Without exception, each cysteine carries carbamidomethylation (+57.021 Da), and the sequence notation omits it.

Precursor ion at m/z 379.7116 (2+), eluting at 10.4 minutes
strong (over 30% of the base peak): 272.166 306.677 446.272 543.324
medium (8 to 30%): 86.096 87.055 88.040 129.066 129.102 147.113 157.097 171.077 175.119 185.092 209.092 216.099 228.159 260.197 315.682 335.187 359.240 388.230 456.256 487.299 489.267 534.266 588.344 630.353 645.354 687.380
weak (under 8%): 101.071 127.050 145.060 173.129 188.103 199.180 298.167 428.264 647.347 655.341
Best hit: AGSPSALR
Estimated confidence: very strong
Modified residues: none
Explained intensity: 68%
Bond coverage: 6 of 7
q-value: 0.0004
Protein: Retinoic acid receptor responder 1 (RARRES1, A0A3Q2HRJ9)
Residues: 70-77
Residues whose order the peaks leave open: A6-L7
Fragment annotation: {"immonium L/I": 86.10, "a2": 101.07, "internal-GS-H2O": 127.05, "b2": 129.07, "internal-GS": 145.06, "internal-SP-CO": 157.10, "y1": 175.12, "internal-SP": 185.09, "a3": 188.10, "b3": 216.10, "y5^2+": 272.17, "y6-H2O^2+": 306.68, "y6^2+": 315.68, "y7-H2O^2+": 335.19, "y3": 359.24, "y4-H2O": 428.26, "y4": 446.27, "y5": 543.32, "y6": 630.35, "y7": 687.38}

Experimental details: Origin (species): Equus caballus. Ejaculates separated into seminal plasma and sperm pellet; proteins digested and analysed by Vanquish nanoLC with Orbitrap Exploris 240 in DDA mode; Sequest HT search against horse UniProt proteome, 1% FDR. Sample details: material: seminal plasma. The proteins were cleaved with trypsin. Fragmentation by HCD.